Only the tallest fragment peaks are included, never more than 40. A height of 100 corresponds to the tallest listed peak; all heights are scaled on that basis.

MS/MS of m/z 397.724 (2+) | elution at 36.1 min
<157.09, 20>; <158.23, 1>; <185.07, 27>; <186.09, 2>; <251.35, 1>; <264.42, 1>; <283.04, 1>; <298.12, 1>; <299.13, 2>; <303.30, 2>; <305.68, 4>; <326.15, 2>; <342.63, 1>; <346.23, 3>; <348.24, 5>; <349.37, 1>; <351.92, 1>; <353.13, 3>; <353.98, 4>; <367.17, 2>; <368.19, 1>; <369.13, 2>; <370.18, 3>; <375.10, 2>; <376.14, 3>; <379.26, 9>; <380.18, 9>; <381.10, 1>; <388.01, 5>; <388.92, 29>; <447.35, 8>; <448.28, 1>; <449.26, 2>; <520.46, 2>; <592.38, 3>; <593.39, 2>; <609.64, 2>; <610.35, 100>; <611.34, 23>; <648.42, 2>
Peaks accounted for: y3+ = 346.23 | y4+ = 447.35 | y5+ = 610.35 | y5++ = 305.68 | b2+ = 185.07 | b3+ = 348.24 | b5+ = 520.46 | b6+ = 648.42 | y5-H2O+ = 592.38 | a2+ = 157.09 | prec-H2O++ = 388.92 | y4+ 13C = 448.28 | y5+ 13C = 611.34
Possible identities:
1. ALYTAQK, near certain
PTMs: none | Chemical formula: C36H59N9O11 | Calculated monoisotopic mass: 793.4334 Da | Share of listed intensity explained: 77% | Organism: Myxococcus xanthus | Residues whose order the peaks leave open: A1-L2

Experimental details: The sample was prepared from Myxococcus xanthus DK 1622. Colony cells at interaction zone scraped from CTT agar, sonicated in PBS, reduced/alkylated, filter desalted, trypsin in-solution digest, ZipTip C18; nano-LC C18 (Reprosil) 120 min gradient, LTQ Orbitrap Velos Pro, DDA top10 CID. Experimental condition: strain: DK1622; material: colony cells from interaction zone; medium: CTT agar (1.5%); pairing: wild type with wild type (non-boundary); genotype: wild type. The proteins underwent trypsin digestion. Acquired on LTQ Orbitrap Velos with CID. Expect fragment mass errors of up to 0.5 m/z.